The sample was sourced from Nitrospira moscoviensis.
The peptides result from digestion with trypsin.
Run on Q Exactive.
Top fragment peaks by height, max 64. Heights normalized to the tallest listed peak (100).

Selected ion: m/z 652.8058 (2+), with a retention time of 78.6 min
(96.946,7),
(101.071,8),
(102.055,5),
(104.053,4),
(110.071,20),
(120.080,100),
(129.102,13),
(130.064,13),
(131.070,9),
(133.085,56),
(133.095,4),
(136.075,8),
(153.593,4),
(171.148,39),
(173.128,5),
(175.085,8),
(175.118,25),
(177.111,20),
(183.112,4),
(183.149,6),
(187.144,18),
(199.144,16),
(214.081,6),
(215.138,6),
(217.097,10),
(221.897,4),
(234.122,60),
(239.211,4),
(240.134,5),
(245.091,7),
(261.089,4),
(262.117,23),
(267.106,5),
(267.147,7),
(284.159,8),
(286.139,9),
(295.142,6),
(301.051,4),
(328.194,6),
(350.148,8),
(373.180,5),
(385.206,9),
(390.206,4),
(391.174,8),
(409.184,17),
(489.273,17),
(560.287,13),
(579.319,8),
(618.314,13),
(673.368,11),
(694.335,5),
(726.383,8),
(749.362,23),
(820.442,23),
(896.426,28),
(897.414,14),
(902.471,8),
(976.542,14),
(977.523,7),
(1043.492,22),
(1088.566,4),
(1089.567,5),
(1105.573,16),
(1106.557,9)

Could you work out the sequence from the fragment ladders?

Neutral precursor mass: 1303.597 Da, from m/z 652.8058 at charge 2+.

y ions read from the C-terminal end; the starting point is water plus a proton (19.018):
y1 175.118: +156.100 = R
y3 390.206: +215.088 = maybe N + T, or Q + S; order not shown
y4 489.273: +99.067 = V
y5 618.314: +129.041 = E
y6 749.362: +131.048 = M
y7 896.426: +147.064 = F
y8 1043.492: +147.066 = F
Step from the final y ion to the whole peptide (MH+): 261.11 = maybe F + N; order not shown

Reading the b ions from the N-terminus, with a proton (1.007) as the start:
b2 262.117: +261.110 = maybe F + N; order not shown
b3 409.184: +147.067 = F

Partial sequence: [261.110 Da]FFMEV[215.088 Da]R.

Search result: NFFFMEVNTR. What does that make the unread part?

NF accounts for the 261.110 gap (calc. 261.111).
NT accounts for the 215.088 gap (calc. 215.091).
Calculated mass 1303.602 Da; observed 1303.597 Da.

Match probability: 99%
Peak labels: 102.055 imm E, 104.053 imm M, 120.080 imm F, 175.118 y1, 234.122 a2, 245.091 b2-NH3, 261.089 internal ME, 262.117 b2, 267.147 internal FF-CO, 295.142 internal FF, 373.180 y3-NH3, 390.206 y3, 391.174 b3-H2O, 409.184 b3, 489.273 y4, 618.314 y5, 749.362 y6, 896.426 y7, 1043.492 y8
Apparently also in the isolation window: VVEGVFLAGWAR [z=2] - 199.144 b2, 385.206 b4, 560.287 y5, 820.442 y7, 1105.573 y10